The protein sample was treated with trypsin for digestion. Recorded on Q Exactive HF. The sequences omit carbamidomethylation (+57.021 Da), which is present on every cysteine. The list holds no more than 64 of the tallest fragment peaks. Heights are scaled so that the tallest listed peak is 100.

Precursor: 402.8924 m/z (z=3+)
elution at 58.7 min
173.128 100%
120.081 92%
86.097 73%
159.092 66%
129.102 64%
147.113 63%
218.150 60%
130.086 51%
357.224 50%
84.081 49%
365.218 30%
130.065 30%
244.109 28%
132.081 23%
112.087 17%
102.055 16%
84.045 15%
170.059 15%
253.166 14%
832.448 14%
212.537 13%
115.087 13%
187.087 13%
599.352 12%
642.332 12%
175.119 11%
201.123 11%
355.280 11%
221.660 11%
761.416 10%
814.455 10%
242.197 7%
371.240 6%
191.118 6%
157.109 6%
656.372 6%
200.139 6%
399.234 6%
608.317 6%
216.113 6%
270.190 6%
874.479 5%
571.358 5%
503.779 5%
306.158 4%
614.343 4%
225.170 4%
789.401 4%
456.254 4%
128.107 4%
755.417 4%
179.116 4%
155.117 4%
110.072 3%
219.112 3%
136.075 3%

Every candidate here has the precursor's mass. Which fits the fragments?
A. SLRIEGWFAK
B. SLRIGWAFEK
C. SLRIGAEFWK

A; SLRIEGWFAK.

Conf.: secure, 99%
Peak annotations:
84.045  Imm-E-H2O
84.081  Imm-K-NH3
86.097  Imm-L/I
102.055  Imm-E
112.087  Imm-R-NH3
120.081  Imm-F
129.102  y1-H2O
130.086  y1-NH3
147.113  y1
159.092  Imm-W
173.128  a2
179.116  b3^2
191.118  internal FA-CO
200.139  y2-H2O
201.123  b2
216.113  internal GW-CO
218.150  y2
219.112  internal FA
242.197  internal LR-CO
244.109  internal GW
270.190  internal LR
357.224  b3
365.218  y3
399.234  internal RIE
456.254  internal RIEG
503.779  y8^2
571.358  a5
599.352  b5
608.317  y5
656.372  b6